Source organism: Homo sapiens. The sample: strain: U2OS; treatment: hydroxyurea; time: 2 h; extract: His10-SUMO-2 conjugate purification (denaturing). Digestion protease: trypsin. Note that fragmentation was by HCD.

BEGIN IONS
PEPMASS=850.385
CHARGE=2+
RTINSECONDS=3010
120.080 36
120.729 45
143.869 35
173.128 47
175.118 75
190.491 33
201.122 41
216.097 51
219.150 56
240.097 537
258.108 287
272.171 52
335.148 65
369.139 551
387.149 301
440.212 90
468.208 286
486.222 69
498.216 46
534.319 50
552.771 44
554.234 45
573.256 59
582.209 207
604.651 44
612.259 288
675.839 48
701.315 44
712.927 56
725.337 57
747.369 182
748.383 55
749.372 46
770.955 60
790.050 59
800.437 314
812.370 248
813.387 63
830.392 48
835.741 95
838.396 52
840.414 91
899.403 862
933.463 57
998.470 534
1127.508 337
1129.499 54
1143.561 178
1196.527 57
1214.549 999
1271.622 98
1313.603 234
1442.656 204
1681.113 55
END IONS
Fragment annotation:
- 175.118: y1
- 335.148: y2
- 498.216: y3
- 612.259: y4
- 725.337: y5
- 812.370: y6
- 899.403: y7
- 998.470: y8
- 1127.508: y9
- 1214.549: y10
- 1313.603: y11
- 1442.656: y12
- 258.108: b2
- 387.149: b3
- 486.222: b4
- 573.256: b5
- 1196.527: y10-18
- 240.097: b2-18
- 369.139: b3-18
- 468.208: b4-18
- 173.128: internal-SL-28
- 201.122: internal-SL
Matches:
1. EQEVSEVSSLNYC[Carbamidomethyl]R	very high, 99%
Modified residues: carbamidomethylation on C13
Elemental formula: C69H110N20O28S
Monoisotopic mass: 1698.7519 Da
Source protein: Zinc finger protein Rlf (RLF, Q13129)
Protein positions: 62-75
Precursor neutral mass: 1698.755 Da